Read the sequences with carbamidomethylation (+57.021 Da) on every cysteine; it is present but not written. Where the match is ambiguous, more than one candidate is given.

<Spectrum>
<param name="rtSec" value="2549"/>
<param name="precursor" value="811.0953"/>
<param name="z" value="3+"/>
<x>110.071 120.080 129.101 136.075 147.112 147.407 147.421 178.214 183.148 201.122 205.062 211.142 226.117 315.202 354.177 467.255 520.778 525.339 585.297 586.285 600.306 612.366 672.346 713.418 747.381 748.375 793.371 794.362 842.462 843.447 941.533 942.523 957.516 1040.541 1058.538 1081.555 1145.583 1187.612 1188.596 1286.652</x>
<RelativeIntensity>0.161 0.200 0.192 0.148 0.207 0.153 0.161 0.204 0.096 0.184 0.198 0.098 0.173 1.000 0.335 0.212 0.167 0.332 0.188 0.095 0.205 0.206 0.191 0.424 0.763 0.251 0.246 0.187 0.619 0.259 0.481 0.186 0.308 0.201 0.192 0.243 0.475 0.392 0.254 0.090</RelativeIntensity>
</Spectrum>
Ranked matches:
1. IVSHYFPLTEVGM(+15.99)VETSPLPAK 0.99
Share of listed intensity explained: 79%; Bonds covered: 14 of 21; Neutral mass: 2430.264 Da; Residues whose order the peaks leave open: I1-Y5, P7-L8, P18-L19, P20-A21
Peaks accounted for: H immonium 110.071 | F immonium 120.080 | y1-H2O 129.101 | Y immonium 136.075 | y1 147.112 | int. PL-CO 183.148 | y2-NH3 201.122 | int. GM(+15.99) 205.062 | int. PL 211.142 | y3 315.202 | b9-H2O^2+ 520.778 | y5 525.339 | b10-H2O^2+ 585.297 | b5 600.306 | y6 612.366 | b12^2+ 672.346 | y7 713.418 | b6 747.381 | b6 iso1 748.375 | y8 842.462 | y9 941.533 | y9 iso1 942.523 | b8 957.516 | b9-H2O 1040.541 | b9 1058.538 | y11 1145.583 | b10 1187.612 | b10 iso1 1188.596 | b11 1286.652

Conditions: Sample details: run type: standard; material: synthetic tryptic peptide pool. Peptides were fragmented with HCD and the spectra were recorded on Orbitrap Fusion ETD. Origin: chemical peptide synthesis.